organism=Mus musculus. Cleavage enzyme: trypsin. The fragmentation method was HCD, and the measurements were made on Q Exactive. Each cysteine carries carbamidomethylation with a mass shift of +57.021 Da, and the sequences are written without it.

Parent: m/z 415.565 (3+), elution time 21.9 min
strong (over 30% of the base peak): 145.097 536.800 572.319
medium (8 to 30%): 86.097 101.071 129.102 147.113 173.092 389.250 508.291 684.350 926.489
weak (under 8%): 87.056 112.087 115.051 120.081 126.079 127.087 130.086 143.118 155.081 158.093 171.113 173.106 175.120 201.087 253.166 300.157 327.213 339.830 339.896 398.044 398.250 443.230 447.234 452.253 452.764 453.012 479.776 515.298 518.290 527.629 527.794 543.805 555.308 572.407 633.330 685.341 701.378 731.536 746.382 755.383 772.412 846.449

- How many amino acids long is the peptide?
  Its length is 10 residues.

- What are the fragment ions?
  {"147.113": "y1", "389.250": "y2", "518.290": "y3", "746.382": "y5", "508.291": "y7^2+", "536.800": "y8^2+", "572.319": "y9^2+", "173.092": "b2", "129.102": "y1-18", "130.086": "y1-17", "443.230": "y6-17^2+", "527.794": "y8-18^2+", "155.081": "b2-18", "145.097": "a2", "143.118": "internal GL-28", "171.113": "internal GL", "327.213": "internal GLR", "398.250": "internal AGLR", "86.097": "imm L/I", "112.087": "imm R-17"}

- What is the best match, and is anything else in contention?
  TAGLRPMEK[GG]K
Probability: 0.99

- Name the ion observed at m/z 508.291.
  The identity of the m/z 508.291 peak is y7^2+: the last 7 residues (LRPMEKK), charge 2+.

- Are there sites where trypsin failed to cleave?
  Zero missed sites.